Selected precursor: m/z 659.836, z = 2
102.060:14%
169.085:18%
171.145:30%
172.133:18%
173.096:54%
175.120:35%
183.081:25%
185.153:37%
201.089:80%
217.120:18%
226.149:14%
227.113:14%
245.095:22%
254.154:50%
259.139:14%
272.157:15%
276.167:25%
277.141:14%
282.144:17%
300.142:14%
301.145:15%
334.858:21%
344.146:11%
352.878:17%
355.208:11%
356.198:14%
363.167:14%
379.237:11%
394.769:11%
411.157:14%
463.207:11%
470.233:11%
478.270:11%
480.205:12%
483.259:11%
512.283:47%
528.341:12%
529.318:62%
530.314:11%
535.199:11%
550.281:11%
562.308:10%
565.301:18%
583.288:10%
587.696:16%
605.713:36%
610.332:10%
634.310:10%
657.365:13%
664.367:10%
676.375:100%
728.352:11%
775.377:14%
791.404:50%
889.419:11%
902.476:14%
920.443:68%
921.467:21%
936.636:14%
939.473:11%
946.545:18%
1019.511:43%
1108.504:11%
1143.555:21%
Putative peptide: EAVVEDFPGVTR
Match probability: 0.99
Elemental formula: C58H91N15O20; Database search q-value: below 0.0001; Protein: GTPase Der (der, Q8NQK6); Organism: Corynebacterium glutamicum; Measured neutral mass: 1317.657 Da
What each peak is: 175.120 (y1) | 276.167 (y2) | 529.318 (y5) | 676.375 (y6) | 791.404 (y7) | 920.443 (y8) | 1019.511 (y9) | 201.089 (b2) | 259.139 (y2-NH3) | 512.283 (y5-NH3) | 282.144 (b3-H2O) | 272.157 (a3) | 344.146 (int. VED)

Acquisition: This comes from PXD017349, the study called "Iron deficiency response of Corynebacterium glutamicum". The specimen is from Corynebacterium glutamicum ATCC 13032. Recorded for this sample: strain: ATCC 13032; genotype: wild type; material: cells; medium: glucose minimal medium; time: late exponential phase; treatment: regular iron; dose: 36 µM iron. Digestion protease: trypsin. Acquired on TripleTOF 6600.